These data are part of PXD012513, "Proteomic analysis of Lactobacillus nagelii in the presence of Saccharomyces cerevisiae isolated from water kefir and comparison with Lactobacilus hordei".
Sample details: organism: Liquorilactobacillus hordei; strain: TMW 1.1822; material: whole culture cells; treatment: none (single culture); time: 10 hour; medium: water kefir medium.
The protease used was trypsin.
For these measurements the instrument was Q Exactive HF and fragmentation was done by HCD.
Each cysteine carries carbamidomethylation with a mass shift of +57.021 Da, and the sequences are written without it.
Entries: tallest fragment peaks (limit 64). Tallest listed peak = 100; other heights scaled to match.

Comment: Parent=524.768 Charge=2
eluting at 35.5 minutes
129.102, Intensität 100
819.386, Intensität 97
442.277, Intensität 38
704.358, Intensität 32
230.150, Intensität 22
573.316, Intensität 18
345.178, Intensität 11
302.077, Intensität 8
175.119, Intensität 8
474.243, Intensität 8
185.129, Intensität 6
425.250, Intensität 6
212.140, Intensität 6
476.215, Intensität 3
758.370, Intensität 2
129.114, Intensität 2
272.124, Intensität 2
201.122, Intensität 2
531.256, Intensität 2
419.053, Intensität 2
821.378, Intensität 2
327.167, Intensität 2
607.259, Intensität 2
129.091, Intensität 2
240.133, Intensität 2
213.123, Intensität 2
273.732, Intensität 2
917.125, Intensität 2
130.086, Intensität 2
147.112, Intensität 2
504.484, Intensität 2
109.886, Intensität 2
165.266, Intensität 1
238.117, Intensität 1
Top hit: TKDMMPVAR
Estimated confidence: confident, 99%
Modified residues: none; Chemical formula: C43H77N13O13S2; Calculated mass: 1047.5205 Da; Matched intensity: 64%; Source protein: Pyruvate carboxylase (BSQ49_07335, A0A3Q8CDK1); Neutral mass: 1047.521 Da; Stretches of unproven order: P6-A8
Labelled peaks: 129.114 is imm(R), 175.119 is y1, 212.140 is b2-H2O, 213.123 is b2-NH3, 230.150 is b2, 327.167 is b3-H2O, 345.178 is b3, 425.250 is y4-NH3, 442.277 is y4, 474.243 is y8^2+, 476.215 is b4, 573.316 is y5, 607.259 is b5, 704.358 is y6, 819.386 is y7